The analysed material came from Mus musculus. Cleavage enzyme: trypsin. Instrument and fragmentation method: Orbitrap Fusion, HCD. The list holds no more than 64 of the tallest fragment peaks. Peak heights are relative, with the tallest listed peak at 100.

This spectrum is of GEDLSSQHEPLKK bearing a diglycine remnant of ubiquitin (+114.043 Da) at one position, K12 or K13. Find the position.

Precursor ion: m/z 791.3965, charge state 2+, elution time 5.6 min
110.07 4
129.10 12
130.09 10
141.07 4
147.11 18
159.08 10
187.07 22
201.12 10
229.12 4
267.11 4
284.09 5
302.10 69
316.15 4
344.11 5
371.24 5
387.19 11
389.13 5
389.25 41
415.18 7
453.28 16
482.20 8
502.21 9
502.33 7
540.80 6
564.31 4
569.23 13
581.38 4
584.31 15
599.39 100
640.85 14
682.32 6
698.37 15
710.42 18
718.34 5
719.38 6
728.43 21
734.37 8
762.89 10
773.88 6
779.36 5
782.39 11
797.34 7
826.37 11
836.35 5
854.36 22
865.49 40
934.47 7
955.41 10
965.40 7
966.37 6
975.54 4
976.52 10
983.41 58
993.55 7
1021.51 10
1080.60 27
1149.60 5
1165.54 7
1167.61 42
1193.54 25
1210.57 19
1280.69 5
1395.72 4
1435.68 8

Ion evidence (y1 at 147.11, b12++ at 718.34 and b12 at 1435.68) fits K12, not K13. The modification is placed on K12, which gives GEDLSSQHEPLK[GG]K.

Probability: 99%
Matched peaks:
y1	147.11
y2	389.25
y3	502.33
y4	599.39
y5	728.43
y6	865.49
y7	993.55
y8++	540.80
y9	1167.61
y9++	584.31
y10	1280.69
y10++	640.85
y11	1395.72
y11++	698.37
y12++	762.89
b2	187.07
b3	302.10
b4	415.18
b5	502.21
b8	854.36
b9	983.41
b11	1193.54
b12	1435.68
b12++	718.34
y1-H2O	129.10
y1-NH3	130.09
y2-H2O	371.24
y5-H2O	710.42
y7-H2O	975.54
y7-NH3	976.52
y9-H2O	1149.60
b3-H2O	284.09
b8-H2O	836.35
b9-H2O	965.40
b9-NH3	966.37
a2	159.08
a4	387.19
a8	826.37
a9	955.41
a11	1165.54
prec-H2O++	782.39
LS internal	201.12
DL internal	229.12
HE internal	267.11
DLS internal	316.15
PLK[GG] internal	453.28
SQHE internal	482.20
immonium H	110.07